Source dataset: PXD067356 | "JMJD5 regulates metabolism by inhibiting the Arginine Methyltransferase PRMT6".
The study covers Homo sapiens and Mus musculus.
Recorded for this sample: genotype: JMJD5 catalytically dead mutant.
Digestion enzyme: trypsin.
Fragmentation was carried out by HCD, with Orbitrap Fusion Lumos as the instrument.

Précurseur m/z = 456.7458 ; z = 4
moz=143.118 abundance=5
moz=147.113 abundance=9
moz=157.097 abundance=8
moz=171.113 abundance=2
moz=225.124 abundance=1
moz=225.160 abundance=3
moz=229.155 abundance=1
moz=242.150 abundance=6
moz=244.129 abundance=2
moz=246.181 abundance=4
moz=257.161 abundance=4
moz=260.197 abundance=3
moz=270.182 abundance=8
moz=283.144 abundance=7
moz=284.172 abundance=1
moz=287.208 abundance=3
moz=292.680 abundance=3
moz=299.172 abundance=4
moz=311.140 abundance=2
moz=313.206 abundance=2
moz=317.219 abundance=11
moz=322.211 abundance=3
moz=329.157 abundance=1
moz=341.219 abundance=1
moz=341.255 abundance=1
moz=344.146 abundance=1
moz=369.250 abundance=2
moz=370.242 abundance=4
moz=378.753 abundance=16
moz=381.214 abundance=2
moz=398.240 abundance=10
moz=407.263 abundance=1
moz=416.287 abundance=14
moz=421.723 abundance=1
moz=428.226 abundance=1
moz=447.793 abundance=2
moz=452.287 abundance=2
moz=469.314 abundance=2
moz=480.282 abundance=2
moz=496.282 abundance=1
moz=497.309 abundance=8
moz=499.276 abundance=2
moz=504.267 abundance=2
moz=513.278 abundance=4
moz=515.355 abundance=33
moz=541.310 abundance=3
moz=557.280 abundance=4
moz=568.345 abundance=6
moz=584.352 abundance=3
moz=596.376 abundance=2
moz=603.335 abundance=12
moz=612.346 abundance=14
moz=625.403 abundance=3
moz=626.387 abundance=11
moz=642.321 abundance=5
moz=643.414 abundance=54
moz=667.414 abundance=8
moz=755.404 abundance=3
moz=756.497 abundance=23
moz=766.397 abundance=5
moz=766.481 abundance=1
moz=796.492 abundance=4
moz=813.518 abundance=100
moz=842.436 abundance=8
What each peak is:
mz,ion
147.113,y1 +K
284.172,y2 +H
513.278,y5 +GAT
642.321,y6 +E
755.404,y7 +L
842.436,y8 +S
421.723,y8^2
557.280,y11^2 +N(+0.98)GV
499.276,y15^3
329.157,b3 +GDR
428.226,b4 +V
541.310,b5 +L
612.346,b6 +A
584.352,a6
Rank 1: GDRVLAVN(+0.98)GVSLEGATHK
Assignment confidence: 0.85
Alternatives: another sequence or form [0.15]
Elemental formula: C77H130N24O27; Error: +0.2 ppm; Bonds covered: 11 of 17; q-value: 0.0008; Precursor neutral mass: 1822.954 Da; Residues whose order the peaks leave open: G1-R3, N8-V10, G14-T16